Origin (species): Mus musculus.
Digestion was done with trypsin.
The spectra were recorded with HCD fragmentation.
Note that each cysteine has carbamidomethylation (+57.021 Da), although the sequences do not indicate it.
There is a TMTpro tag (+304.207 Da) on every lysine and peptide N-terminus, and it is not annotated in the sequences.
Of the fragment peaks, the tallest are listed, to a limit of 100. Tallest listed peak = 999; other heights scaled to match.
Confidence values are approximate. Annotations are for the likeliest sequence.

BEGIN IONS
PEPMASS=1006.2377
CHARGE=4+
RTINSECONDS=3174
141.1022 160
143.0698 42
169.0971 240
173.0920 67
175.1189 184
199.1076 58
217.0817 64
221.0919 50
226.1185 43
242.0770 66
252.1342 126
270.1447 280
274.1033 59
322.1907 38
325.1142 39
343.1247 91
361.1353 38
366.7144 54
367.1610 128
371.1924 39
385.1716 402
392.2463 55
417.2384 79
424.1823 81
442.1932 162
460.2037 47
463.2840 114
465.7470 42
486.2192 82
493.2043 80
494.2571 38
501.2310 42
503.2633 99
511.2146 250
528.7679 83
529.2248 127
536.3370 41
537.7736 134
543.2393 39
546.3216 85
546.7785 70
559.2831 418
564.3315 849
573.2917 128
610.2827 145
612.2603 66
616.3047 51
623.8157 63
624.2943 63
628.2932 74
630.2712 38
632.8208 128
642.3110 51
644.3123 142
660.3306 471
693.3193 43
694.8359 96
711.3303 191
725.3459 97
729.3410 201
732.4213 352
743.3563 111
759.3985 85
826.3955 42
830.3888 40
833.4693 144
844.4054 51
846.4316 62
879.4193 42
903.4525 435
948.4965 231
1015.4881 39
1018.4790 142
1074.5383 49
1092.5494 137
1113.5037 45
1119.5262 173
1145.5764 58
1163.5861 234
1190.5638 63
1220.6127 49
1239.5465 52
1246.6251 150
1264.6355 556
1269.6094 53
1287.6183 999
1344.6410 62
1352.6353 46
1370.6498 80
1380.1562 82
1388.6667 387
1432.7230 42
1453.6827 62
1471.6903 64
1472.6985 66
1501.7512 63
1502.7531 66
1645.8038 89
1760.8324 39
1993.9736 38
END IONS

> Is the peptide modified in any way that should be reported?
No, none to report.

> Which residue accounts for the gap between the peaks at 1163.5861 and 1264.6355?
The separation is 101.0494, consistent with threonine (T) at residue mass 101.0477.

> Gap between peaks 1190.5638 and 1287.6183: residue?
Observed 97.0545, residue mass 97.0528, matched to proline (P).

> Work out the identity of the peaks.
- y1, 175.1189
- y5, 559.2831
- y6, 660.3306
- y7, 759.3985
- y8, 846.4316
- y9, 903.4525
- y10, 1018.4790
- y11, 1119.5262
- y12, 1190.5638
- y13, 1287.6183
- y13²⁺, 644.3123
- y14, 1388.6667
- y14²⁺, 694.8359
- y15, 1501.7512
- y17, 1645.8038
- y18, 1760.8324
- y21²⁺, 1015.4881
- b1, 392.2463
- b2, 463.2840
- b3, 564.3315
- b5, 732.4213
- b6, 833.4693
- b7, 948.4965
- b9, 1092.5494
- b10, 1163.5861
- b11, 1264.6355
- b13, 1432.7230
- y10-NH3²⁺, 501.2310
- y13-H2O, 1269.6094
- y14-H2O, 1370.6498
- b3-H2O, 546.3216
- b9-H2O, 1074.5383
- b10-H2O, 1145.5764
- b11-H2O, 1246.6251
- a3, 536.3370
- int. PA-CO, 141.1022
- int. PA, 169.0971
- int. AT, 173.0920
- int. TP, 199.1076
- int. TD, 217.0817
- int. ATP-H2O, 252.1342
- int. ATP, 270.1447
- int. TDG, 274.1033
- int. TDGS, 361.1353
- int. TPAT, 371.1924
- int. PATD, 385.1716
- int. PATDG, 442.1932
- int. PATDGS, 529.2248
- y15 M+1, 1502.7531

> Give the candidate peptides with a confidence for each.
SATPATDGSATPATDGSVTPATDGSITPATDGSVTPATDR
Match confidence: high

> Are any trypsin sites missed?
None.